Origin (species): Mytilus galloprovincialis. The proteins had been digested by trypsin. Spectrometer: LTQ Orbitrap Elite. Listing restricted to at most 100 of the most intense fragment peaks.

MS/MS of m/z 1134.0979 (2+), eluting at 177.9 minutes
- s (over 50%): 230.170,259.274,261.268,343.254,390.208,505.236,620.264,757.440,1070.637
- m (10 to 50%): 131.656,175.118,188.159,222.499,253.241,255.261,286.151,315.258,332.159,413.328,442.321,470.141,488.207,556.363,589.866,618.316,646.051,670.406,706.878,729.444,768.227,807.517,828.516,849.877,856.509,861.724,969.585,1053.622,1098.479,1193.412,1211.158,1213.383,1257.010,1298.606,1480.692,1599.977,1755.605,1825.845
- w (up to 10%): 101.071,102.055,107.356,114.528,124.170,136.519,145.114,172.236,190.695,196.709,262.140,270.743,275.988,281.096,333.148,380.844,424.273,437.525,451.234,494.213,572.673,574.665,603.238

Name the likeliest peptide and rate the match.
[TMT6plex]-LVNNSVITVPAYFN[Deamidated]DSQR (prob. 99%)

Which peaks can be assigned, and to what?
175.118 y1, 390.208 y3, 505.236 y4, 620.264 y5, 1098.479 y9, 1298.606 y11, 1825.845 y16, 343.254 b1, 442.321 b2, 556.363 b3, 670.406 b4, 757.440 b5, 856.509 b6, 969.585 b7, 1070.637 b8, 286.151 y2-17, 488.207 y4-17, 603.238 y5-17, 1053.622 b8-17, 315.258 a1, 729.444 a5, 828.516 a6, 332.159 internal-PAY, 101.071 immonium Q, 230.170 intact tag

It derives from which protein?
Heat shock 70kDa protein 1/8 (MGAL_10B072421, A0A8B6E734), residues 139 to 156 (other genes whose proteins hold it: 1).

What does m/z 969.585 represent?
Assignment for m/z 969.585: b7, i.e. the first 7 residues (LVNNSVI), charge 1+.

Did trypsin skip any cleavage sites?
No missed cleavages.